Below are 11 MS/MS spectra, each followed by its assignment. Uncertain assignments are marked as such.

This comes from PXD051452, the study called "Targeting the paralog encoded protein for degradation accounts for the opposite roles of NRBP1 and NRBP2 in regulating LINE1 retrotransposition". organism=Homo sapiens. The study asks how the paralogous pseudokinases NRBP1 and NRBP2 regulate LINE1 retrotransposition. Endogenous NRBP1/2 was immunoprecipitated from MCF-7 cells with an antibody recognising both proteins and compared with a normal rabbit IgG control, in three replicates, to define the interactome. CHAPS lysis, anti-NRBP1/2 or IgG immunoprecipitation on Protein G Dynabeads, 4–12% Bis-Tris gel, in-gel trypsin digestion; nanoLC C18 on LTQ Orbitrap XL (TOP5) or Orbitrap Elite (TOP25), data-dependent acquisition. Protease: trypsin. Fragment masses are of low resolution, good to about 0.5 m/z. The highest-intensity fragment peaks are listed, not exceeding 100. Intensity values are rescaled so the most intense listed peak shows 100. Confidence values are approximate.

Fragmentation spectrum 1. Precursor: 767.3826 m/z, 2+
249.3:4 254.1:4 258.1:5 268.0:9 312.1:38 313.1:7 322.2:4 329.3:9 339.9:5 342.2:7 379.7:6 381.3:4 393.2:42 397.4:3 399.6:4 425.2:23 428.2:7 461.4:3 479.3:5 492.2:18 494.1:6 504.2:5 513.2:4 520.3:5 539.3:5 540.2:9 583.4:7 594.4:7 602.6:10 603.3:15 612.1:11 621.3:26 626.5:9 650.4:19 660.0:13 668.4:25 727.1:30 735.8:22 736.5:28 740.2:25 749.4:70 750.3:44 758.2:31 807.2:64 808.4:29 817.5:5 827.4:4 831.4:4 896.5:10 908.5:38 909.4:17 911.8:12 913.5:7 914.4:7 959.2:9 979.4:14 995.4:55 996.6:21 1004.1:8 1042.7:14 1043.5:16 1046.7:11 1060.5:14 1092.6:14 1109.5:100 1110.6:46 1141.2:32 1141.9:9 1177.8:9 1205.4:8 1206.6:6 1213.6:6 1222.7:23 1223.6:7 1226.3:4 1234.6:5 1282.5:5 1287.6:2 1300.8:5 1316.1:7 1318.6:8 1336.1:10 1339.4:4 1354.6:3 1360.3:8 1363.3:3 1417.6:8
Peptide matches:
1) (+26)-TALINSTGEEVAM(ox)R - 85%
Calculated mass: 1532.7505 Da
Intensity explained: 49%
Ions assigned:
312.1  b_3
322.2  y_2
393.2  y_3
397.4  a_4
425.2  b_4
492.2  y_4
539.3  b_5
612.1  y_11(2+)
621.3  y_5
626.5  b_6
668.4  y_12(2+)
758.2  prec-18(2+)
807.2  y_7
808.4  y_7 13C
896.5  b_9-17
908.5  y_8
909.4  y_8 13C
913.5  b_9
995.4  y_9
1109.5  y_10
1110.6  y_10 13C
1205.4  y_11-17
1206.6  y_11-17 13C
1222.7  y_11
1223.6  y_11 13C
1318.6  y_12-17

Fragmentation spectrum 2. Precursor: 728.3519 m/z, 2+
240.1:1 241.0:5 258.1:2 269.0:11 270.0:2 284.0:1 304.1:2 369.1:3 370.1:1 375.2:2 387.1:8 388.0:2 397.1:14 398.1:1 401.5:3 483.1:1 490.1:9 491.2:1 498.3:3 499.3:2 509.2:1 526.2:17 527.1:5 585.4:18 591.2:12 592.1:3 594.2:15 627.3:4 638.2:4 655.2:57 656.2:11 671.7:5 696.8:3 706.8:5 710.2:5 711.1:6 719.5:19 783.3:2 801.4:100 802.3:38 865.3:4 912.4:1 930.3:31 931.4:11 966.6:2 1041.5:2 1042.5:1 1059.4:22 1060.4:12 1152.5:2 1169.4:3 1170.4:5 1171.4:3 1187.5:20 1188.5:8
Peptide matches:
1) (+26)-LEQEEPLTDAER - 75%
Ions assigned:
241.0  a_2
269.0  b_2
304.1  y_2
369.1  a_3
375.2  y_3
397.1  b_3
398.1  b_3 13C
490.1  y_4
491.2  y_4 13C
498.3  a_4
509.2  b_4-17
526.2  b_4
527.1  b_4 13C
585.4  y_10-18(2+)
591.2  y_5
592.1  y_5 13C
594.2  y_10(2+)
627.3  a_5
638.2  b_5-17
655.2  b_5
656.2  b_5 13C
719.5  prec-18(2+)
783.3  y_7-18
801.4  y_7
802.3  y_7 13C
865.3  b_7
912.4  y_8-18
930.3  y_8
931.4  y_8 13C
1041.5  y_9-18
1059.4  y_9
1060.4  y_9 13C
1152.5  b_10
1169.4  y_10-18
1170.4  y_10-17
1171.4  y_10-17 13C
1187.5  y_10
1188.5  y_10 13C

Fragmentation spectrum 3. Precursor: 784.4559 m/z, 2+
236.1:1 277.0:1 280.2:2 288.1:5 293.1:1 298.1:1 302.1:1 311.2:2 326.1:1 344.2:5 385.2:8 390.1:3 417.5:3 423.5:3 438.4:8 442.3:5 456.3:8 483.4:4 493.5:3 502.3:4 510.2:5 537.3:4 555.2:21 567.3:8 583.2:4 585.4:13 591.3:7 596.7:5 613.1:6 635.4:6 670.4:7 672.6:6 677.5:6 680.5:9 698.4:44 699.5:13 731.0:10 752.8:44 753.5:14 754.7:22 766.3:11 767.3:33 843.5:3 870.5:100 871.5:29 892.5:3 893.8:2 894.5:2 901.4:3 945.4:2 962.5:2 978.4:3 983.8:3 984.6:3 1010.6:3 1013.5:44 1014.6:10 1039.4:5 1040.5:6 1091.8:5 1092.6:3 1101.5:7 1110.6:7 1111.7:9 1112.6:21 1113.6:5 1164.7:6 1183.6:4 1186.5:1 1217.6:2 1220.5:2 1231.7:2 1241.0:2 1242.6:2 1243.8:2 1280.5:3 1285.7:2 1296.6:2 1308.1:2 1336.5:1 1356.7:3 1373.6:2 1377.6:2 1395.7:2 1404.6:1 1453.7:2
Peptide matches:
1) GIITAVE(me)PSTPTVLR - 90%
Calculated mass: 1566.8981 Da
Intensity explained: 50%
Ions assigned:
288.1  y_2
385.2  b_4
438.4  b_5-18
456.3  b_5
537.3  b_6-18
555.2  b_6
567.3  y_5-18
585.4  y_5
670.4  a_7
680.5  b_7-18
698.4  b_7
870.5  y_8
871.5  y_8 13C
1013.5  y_9
1014.6  y_9 13C
1112.6  y_10
1113.6  y_10 13C
1183.6  y_11

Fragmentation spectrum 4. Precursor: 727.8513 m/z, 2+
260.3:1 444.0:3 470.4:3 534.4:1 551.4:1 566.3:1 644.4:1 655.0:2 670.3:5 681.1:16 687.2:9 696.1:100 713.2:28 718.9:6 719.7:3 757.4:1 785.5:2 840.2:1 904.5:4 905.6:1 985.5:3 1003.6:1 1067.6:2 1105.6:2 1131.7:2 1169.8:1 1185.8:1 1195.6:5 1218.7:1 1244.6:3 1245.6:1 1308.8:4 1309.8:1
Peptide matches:
1) (+26)-SRAEAESM(ox)YQIK - 85%
Calculated mass: 1453.6871 Da
Intensity explained: 19%
Ions assigned:
260.3  y_2
470.4  b_4
551.4  y_4
670.3  b_6
718.9  prec-18(2+)
757.4  b_7
785.5  y_6
904.5  b_8
905.6  b_8 13C
985.5  y_8
1067.6  b_9
1195.6  b_10
1308.8  b_11
1309.8  b_11 13C

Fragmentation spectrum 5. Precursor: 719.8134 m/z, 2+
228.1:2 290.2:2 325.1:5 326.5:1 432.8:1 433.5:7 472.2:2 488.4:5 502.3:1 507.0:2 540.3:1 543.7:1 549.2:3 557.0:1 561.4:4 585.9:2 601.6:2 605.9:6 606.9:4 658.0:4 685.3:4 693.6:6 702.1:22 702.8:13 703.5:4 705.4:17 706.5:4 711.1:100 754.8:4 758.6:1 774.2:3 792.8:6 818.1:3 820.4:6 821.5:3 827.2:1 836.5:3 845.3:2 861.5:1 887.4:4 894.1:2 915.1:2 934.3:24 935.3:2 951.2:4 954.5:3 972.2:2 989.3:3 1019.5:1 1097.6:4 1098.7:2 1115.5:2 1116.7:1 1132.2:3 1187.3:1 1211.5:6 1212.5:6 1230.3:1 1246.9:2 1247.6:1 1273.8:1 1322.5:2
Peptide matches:
1) QVNYNDGSQE(me)DR - 90%
Calculated mass: 1437.6120 Da
Intensity explained: 58%
Ions assigned:
228.1  b_2
290.2  y_2
325.1  b_3-17
433.5  y_3
488.4  b_4-17
549.2  y_9(2+)
561.4  y_4
705.4  y_6
706.5  y_6 13C
711.1  prec-18(2+)
820.4  y_7
821.5  y_7 13C
934.3  y_8
935.3  y_8 13C
1097.6  y_9
1098.7  y_9 13C
1211.5  y_10

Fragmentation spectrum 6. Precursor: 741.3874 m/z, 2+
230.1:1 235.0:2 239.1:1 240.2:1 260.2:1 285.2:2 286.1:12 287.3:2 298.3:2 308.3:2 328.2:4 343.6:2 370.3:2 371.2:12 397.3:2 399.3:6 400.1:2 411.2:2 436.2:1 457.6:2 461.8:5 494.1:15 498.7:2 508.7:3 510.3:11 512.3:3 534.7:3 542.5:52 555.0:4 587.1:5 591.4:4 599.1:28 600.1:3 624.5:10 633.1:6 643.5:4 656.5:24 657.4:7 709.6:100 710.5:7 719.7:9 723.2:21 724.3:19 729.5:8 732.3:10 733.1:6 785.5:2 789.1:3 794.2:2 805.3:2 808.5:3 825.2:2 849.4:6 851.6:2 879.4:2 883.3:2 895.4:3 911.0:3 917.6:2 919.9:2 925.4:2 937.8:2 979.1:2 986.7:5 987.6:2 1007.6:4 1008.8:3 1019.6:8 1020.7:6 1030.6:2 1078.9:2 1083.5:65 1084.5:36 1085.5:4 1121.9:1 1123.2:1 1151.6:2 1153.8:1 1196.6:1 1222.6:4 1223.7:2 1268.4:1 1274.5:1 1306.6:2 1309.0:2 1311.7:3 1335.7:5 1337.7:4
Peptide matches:
1) AVDIPHM(ox)DIE(me)ALK - 90%
Calculated mass: 1480.7596 Da
Intensity explained: 45%
Ions assigned:
260.2  y_2
286.1  b_3
371.2  a_4
399.3  b_4
400.1  b_4 13C
494.1  y_8(2+)
542.5  y_9(2+)
599.1  y_10(2+)
656.5  y_11(2+)
732.3  prec-18(2+)
849.4  y_7
895.4  b_8
1083.5  y_9
1084.5  y_9 13C
1151.6  b_10
1222.6  b_11
1223.7  b_11 13C
1311.7  y_11
1335.7  b_12

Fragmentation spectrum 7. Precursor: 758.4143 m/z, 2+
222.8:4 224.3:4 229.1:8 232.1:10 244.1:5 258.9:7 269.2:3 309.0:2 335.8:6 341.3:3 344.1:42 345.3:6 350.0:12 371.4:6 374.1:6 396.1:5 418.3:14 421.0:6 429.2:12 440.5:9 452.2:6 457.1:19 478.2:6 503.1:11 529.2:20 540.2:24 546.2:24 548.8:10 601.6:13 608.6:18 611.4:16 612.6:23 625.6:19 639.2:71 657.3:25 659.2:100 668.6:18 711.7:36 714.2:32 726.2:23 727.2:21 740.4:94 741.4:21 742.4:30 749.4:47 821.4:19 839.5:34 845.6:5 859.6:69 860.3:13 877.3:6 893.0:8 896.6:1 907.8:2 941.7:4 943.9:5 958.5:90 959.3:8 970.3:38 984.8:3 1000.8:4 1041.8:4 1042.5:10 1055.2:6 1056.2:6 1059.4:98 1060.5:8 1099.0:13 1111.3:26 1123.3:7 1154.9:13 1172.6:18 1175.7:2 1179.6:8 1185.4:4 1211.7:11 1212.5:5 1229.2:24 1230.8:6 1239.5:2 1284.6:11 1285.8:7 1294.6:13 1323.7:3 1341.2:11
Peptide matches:
1) (+26)-M(ox)LGLTVSLIQDAGR - 90%
Calculated mass: 1514.8127 Da
Intensity explained: 52%
Ions assigned:
232.1  y_2
269.2  b_2-18
344.1  b_3
418.3  y_4
429.2  a_4
457.1  b_4
529.2  y_5-17
540.2  b_5-18
546.2  y_5
639.2  b_6-18
657.3  b_6
659.2  y_6
726.2  b_7-18
749.4  prec-18(2+)
859.6  y_8
958.5  y_9
959.3  y_9 13C
970.3  b_9
1042.5  y_10-17
1059.4  y_10
1060.5  y_10 13C
1172.6  y_11
1284.6  b_12
1323.7  b_13-18

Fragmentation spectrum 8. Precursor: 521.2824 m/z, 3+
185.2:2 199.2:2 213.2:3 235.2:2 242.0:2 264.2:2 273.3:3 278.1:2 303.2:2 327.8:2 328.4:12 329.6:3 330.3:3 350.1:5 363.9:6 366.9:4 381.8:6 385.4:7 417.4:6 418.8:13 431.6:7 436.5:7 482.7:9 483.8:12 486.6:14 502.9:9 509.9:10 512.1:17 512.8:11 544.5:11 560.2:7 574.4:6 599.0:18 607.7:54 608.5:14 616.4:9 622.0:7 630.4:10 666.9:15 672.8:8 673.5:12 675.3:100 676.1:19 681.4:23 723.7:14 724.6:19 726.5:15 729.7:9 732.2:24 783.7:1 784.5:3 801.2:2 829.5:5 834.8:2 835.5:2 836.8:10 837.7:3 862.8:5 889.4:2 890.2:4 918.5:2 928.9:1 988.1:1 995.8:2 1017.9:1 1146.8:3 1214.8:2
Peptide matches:
1) VIDRELYQ(deam)QLQR - 95%
Calculated mass: 1560.8260 Da
Intensity explained: 37%
Ions assigned:
185.2  a_2
213.2  b_2
303.2  y_2
328.4  b_3
363.9  b_6(2+)
418.8  y_6(2+)
436.5  b_7-18(2+)
509.9  b_8(2+)
544.5  y_4
630.4  b_10(2+)
673.5  y_5
675.3  y_10(2+)
726.5  b_6
732.2  y_11(2+)
1146.8  b_9

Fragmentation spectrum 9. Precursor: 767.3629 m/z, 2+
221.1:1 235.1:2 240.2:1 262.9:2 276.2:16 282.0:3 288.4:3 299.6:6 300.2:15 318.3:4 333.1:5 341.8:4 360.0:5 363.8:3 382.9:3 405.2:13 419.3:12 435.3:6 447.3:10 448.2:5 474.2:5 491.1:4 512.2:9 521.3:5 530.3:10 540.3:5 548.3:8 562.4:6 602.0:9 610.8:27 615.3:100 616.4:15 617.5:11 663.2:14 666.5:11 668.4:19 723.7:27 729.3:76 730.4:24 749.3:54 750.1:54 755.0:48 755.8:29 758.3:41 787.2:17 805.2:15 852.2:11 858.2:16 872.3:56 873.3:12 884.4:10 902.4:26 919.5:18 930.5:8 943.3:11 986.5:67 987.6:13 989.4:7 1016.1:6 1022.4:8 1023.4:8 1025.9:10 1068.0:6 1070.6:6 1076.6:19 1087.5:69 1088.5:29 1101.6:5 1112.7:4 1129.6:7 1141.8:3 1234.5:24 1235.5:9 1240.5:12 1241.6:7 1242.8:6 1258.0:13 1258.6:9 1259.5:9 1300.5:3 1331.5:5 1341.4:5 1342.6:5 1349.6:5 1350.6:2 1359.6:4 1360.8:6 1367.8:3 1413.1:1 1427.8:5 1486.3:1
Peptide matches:
1) SPDFTNE(me)NPLETR - 90%
Calculated mass: 1532.7107 Da
Intensity explained: 56%
Ions assigned:
276.2  y_2
282.0  b_3-18
300.2  b_3
405.2  y_3
447.3  b_4
530.3  b_5-18
548.3  b_5
615.3  y_5
616.4  y_5 13C
666.5  y_11-18(2+)
729.3  y_6
730.4  y_6 13C
758.3  prec-18(2+)
787.2  b_7-18
805.2  b_7
872.3  y_7
873.3  y_7 13C
902.4  b_8-17
919.5  b_8
986.5  y_8
987.6  y_8 13C
1070.6  y_9-17
1087.5  y_9
1088.5  y_9 13C
1101.6  a_10
1112.7  b_10-17
1129.6  b_10
1234.5  y_10
1235.5  y_10 13C
1240.5  b_11-18
1258.6  b_11
1349.6  y_11
1350.6  y_11 13C
1359.6  b_12

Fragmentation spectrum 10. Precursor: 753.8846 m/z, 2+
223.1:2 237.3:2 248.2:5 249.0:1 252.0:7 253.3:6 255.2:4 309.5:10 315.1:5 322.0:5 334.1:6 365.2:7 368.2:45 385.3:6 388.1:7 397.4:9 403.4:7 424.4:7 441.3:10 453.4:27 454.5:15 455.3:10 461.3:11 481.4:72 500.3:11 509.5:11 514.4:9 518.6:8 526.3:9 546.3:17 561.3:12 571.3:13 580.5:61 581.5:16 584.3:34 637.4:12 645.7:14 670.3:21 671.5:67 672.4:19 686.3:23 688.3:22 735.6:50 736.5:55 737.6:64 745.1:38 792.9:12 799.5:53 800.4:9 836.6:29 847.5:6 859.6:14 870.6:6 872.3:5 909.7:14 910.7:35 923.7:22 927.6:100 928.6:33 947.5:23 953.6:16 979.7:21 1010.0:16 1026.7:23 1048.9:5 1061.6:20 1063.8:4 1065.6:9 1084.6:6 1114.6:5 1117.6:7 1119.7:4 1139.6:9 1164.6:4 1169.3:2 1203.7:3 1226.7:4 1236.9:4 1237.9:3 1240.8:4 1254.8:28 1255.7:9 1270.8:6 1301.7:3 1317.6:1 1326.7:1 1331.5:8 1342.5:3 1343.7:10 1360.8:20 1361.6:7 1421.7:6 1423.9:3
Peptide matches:
1) (+26)-LLDLVQQSC(cam)NYK - 90%
Calculated mass: 1505.7548 Da
Intensity explained: 50%
Ions assigned:
253.3  b_2
368.2  b_3
424.4  y_3
453.4  a_4
481.4  b_4
580.5  b_5
581.5  b_5 13C
584.3  y_4
671.5  y_5
672.4  y_5 13C
745.1  prec-18(2+)
799.5  y_6
800.4  y_6 13C
836.6  b_7
923.7  b_8
927.6  y_7
928.6  y_7 13C
1026.7  y_8
1065.6  b_9-18
1139.6  y_9
1254.8  y_10
1255.7  y_10 13C
1343.7  b_11-17
1360.8  b_11
1361.6  b_11 13C

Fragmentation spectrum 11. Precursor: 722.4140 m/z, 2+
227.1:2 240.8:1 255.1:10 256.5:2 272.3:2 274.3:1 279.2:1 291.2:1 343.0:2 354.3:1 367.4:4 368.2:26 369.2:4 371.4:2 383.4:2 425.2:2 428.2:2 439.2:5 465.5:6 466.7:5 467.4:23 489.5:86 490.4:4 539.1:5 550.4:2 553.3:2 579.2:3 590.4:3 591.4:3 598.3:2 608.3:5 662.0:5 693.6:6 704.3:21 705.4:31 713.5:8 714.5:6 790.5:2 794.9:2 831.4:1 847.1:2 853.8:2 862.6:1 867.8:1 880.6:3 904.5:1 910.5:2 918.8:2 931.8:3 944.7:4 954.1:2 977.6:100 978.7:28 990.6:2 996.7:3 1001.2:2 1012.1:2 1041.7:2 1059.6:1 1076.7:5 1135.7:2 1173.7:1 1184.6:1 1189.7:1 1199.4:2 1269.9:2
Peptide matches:
1) (+26)-VELVPPTPAEIPR - 85%
Calculated mass: 1442.8133 Da
Intensity explained: 63%
Ions assigned:
255.1  b_2
367.4  y_3-18
368.2  b_3
369.2  b_3 13C
467.4  b_4
489.5  y_9(2+)
539.1  y_10(2+)
713.5  prec-18(2+)
880.6  y_8
977.6  y_9
978.7  y_9 13C
1076.7  y_10